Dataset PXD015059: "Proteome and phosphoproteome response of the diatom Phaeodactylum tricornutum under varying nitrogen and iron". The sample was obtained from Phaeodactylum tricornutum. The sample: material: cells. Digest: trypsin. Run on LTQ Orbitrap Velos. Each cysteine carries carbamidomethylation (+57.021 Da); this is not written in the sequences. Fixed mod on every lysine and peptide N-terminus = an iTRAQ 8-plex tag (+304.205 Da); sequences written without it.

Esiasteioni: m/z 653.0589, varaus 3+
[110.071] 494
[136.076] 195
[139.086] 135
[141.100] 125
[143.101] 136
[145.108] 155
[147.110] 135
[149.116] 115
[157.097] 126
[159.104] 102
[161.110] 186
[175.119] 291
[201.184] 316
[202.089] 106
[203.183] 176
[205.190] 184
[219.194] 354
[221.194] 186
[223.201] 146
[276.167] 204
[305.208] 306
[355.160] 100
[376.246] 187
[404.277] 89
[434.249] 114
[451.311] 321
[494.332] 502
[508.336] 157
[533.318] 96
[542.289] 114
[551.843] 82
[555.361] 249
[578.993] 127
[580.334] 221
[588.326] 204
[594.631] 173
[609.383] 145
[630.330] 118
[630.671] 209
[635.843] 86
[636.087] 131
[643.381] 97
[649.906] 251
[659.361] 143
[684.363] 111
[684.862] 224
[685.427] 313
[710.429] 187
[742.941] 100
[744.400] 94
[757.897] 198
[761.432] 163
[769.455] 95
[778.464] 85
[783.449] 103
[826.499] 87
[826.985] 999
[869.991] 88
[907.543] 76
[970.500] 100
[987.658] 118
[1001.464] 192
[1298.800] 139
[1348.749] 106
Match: PADAPVDKPGLLR (99%)
PTMs: only the fixed ones; Molecular formula: C74[13C]14H149N23[15N]2O24; Theoretical neutral mass: 1956.1618 Da; Precursor mass error: -3.5 ppm; Matched intensity: 33%; Backbone bonds with an ion: 8 of 12; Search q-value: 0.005; From protein: Uncharacterized protein (PTTT1_LOCUS39300, A0A8J9SEX7); Protein's organism: Phaeodactylum tricornutum; Neutral mass: 1956.155 Da; Specificity: one end was not made by the enzyme
Fragment annotation: y1 at 175.119, int(ADAP) at 355.160, y6(2+) at 494.332, y7(2+) at 551.843, y5 at 555.361, b3 at 588.326, y9(2+) at 649.906, b4 at 659.361, y10(2+) at 685.427, y11(2+) at 742.941, y12-H2O(2+) at 769.455, y12(2+) at 778.464, b11-H2O(2+) at 826.499, b11-NH3(2+) at 826.985, b7 at 970.500, y6 at 987.658, y9 at 1298.800